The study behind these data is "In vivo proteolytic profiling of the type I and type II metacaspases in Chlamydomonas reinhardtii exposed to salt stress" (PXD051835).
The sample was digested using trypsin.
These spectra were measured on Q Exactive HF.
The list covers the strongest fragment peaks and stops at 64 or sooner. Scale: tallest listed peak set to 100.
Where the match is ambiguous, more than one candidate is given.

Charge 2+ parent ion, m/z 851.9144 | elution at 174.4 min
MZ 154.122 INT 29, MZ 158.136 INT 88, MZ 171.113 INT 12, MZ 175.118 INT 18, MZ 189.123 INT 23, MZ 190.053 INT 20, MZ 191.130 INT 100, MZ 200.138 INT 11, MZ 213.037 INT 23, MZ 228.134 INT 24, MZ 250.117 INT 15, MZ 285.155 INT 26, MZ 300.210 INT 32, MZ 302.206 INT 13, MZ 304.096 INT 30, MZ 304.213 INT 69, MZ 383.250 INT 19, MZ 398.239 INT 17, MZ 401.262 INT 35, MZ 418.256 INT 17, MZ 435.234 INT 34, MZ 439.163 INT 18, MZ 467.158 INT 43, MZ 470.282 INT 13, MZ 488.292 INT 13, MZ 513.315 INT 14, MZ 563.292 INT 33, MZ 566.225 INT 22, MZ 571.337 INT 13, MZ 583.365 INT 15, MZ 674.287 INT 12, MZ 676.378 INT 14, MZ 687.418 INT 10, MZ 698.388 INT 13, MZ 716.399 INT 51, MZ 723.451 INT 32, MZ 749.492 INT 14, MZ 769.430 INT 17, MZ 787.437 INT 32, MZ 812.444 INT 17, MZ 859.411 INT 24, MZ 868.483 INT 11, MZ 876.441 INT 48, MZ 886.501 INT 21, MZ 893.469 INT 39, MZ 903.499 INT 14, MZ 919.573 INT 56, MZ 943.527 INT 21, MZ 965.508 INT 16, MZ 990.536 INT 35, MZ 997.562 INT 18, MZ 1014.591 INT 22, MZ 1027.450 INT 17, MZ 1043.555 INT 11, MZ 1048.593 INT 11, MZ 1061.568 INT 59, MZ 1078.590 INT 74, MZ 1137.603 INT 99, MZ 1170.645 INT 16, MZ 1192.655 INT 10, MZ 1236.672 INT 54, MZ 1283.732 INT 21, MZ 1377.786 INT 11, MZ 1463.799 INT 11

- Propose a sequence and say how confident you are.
  1) [Acetyl]-M[Oxidation]NYVFSNLLGAPYR - 99%

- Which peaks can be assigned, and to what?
  m/z 175.118: y1
m/z 435.234: y3
m/z 563.292: y5
m/z 676.378: y6
m/z 903.499: y8
m/z 990.536: y9
m/z 1137.603: y10
m/z 1236.672: y11
m/z 190.053: b1
m/z 304.096: b2
m/z 467.158: b3
m/z 566.225: b4
m/z 1027.450: b8
m/z 439.163: a3
m/z 398.239: NLLG internal